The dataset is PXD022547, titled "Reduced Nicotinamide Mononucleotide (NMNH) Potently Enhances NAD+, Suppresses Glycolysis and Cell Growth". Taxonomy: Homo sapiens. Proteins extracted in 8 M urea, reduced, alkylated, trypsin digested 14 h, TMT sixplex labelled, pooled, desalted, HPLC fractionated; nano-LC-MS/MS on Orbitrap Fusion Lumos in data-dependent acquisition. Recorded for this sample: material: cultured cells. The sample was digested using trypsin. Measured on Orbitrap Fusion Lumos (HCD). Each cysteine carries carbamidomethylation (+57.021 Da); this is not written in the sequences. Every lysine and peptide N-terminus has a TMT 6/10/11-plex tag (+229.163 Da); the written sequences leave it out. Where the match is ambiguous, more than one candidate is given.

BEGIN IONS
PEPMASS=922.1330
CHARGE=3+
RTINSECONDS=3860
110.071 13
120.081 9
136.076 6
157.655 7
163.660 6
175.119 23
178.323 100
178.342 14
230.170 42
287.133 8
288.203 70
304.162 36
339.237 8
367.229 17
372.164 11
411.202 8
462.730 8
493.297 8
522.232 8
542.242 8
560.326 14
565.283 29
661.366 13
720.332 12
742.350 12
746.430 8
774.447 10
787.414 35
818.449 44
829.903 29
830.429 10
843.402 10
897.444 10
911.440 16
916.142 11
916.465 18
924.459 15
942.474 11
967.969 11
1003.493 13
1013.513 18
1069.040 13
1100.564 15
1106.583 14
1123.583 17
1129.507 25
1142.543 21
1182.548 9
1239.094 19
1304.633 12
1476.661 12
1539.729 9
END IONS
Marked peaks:
  288.203 y2+
  818.449 y12++
  230.170 tag ion
  829.903 b11++
  565.283 b3+
  1129.507 b8+
  175.119 y1+
  1239.094 b18++
  916.465 precursor-NH3+++
  911.440 b12++
  1100.564 y17++
  1106.583 y9+
  1003.493 b14++
  967.969 b13++
  916.142 precursor-H2O+++
  830.429 y7+
  287.133 QSA internal
  136.076 immonium Y
Proposed peptide: GYDQSAYDGKDYIALNEDLR [good, 90%]
Chemical formula: C116[13C]8H188N28[15N]2O41 | Monoisotopic mass: 2763.3757 Da | Precursor mass error: +0.5 ppm | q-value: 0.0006 | Observed mass: 2763.377 Da